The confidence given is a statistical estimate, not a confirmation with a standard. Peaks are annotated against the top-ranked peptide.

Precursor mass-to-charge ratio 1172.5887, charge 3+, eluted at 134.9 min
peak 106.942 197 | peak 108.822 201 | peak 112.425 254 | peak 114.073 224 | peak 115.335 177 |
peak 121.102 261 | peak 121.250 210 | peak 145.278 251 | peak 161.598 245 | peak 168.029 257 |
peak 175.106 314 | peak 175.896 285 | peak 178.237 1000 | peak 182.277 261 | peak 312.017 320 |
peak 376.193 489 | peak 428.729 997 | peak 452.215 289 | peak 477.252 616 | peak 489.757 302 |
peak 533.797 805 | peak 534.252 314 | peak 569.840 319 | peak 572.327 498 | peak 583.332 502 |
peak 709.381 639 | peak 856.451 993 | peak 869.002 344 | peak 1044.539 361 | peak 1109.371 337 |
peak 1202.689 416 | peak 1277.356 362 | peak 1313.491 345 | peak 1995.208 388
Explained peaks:
y3: 376.193
y9: 1044.539
b3: 572.327
b4: 709.381
b5: 856.451
b5++: 428.729
b6++: 477.252
b7++: 533.797
b8++: 583.332
Peptide: [+229.1629]-LNDHFPLVVWQTGSGTQTNM[+15.9949]NVNEVISNR (90%)
Modifications: a TMT 6/10/11-plex tag on the N-terminus and oxidation on M20
Precursor error: -0.7 ppm
Share of listed intensity explained: 43%
Cleavages seen: 8 of 28
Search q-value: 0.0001
Order not fixed by the main ion series: L1-D3, V9-M20, N21-I26, S27-R29

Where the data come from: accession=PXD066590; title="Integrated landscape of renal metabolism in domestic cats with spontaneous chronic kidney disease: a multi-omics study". The biological material was derived from Felis catus. Experimental condition: material: kidney cortex. Protease used: trypsin. Source instrument: Orbitrap Fusion Lumos.